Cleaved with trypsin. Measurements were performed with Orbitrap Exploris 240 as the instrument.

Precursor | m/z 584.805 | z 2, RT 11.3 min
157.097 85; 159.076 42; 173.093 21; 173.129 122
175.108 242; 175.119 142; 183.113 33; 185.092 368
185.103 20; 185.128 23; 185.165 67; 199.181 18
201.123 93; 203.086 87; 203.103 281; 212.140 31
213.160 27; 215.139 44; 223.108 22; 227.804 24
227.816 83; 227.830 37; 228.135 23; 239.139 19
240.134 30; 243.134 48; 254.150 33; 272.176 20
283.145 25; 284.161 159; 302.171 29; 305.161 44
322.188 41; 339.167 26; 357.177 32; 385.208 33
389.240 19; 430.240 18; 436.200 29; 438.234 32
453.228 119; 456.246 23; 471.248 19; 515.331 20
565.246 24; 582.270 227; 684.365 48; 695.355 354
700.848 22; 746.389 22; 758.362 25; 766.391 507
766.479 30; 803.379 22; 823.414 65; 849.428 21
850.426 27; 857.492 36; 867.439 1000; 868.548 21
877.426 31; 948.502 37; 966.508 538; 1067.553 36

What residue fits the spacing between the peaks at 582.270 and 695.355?
The residue matching the gap of 113.085 is leucine or isoleucine (L/I), residue mass 113.084.

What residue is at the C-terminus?
Arginine, symbol R.

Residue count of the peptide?
10 residues in total.

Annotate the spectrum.
175.119: y1+; 322.188: y2+; 453.228: y3+; 582.270: y4+; 695.355: y5+; 766.391: y6+; 867.439: y7+; 966.508: y8+; 1067.553: y9+; 203.103: b2+; 302.171: b3+; 305.161: y2-NH3+; 436.200: y3-NH3+; 565.246: y4-NH3+; 849.428: y7-H2O+; 948.502: y8-H2O+; 185.092: b2-H2O+; 284.161: b3-H2O+; 385.208: b4-H2O+; 456.246: b5-H2O+; 175.108: a2+; 173.093: int(TA); 173.129: int(TV-CO); 183.113: int(TV-H2O); 185.128: int(AI); 201.123: int(TV); 215.139: int(IE-CO); 243.134: int(IE)

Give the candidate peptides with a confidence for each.
TTVTAIEMFR
ID confidence: 99%

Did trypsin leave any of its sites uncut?
Count: 0.

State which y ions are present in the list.
y1, y2, y3, y4, y5, y6, y7, y8 and y9.